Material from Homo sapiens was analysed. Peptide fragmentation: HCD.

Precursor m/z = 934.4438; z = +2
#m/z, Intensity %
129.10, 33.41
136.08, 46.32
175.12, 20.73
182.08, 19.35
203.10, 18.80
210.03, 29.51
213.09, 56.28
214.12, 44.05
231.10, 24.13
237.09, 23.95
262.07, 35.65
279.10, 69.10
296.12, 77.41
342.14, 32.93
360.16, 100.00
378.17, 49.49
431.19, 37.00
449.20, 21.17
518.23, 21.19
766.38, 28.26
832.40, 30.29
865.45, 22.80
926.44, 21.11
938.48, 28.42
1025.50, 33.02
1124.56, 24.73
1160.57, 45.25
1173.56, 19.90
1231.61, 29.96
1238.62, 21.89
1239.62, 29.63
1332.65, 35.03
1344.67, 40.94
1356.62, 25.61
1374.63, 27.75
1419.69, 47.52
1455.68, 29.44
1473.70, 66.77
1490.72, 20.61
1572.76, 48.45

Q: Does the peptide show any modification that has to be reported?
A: The answer is no.

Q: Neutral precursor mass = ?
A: 1866.873 Da, from (m/z − 1.00728) × 2.

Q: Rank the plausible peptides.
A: ETFASTASQLHSNVVNY
Probability correct: 99%
Also possible: nothing close

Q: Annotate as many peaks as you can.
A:
136.08 → Imm-Y
182.08 → y1
203.10 → a2
213.09 → b2-H2O
214.12 → int NV
231.10 → b2
279.10 → y2-NH3
296.12 → y2
360.16 → b3-H2O
378.17 → b3
431.19 → b4-H2O
449.20 → b4
518.23 → b5-H2O
832.40 → y7
1160.57 → y10
1173.56 → b11
1231.61 → y11
1332.65 → y12
1356.62 → b13-H2O
1374.63 → b13
1419.69 → y13
1455.68 → b14-H2O
1473.70 → b14
1490.72 → y14
1572.76 → b15

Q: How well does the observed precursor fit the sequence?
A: Calculated m/z 934.4447 implies an error of -0.9 ppm.

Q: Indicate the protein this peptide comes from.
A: Aminopeptidase B (RNPEP, Q9H4A4), residues 624 to 640.

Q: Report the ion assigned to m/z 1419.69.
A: It is y13 at m/z 1419.69: the last 13 residues (STASQLHSNVVNY), charge 1+.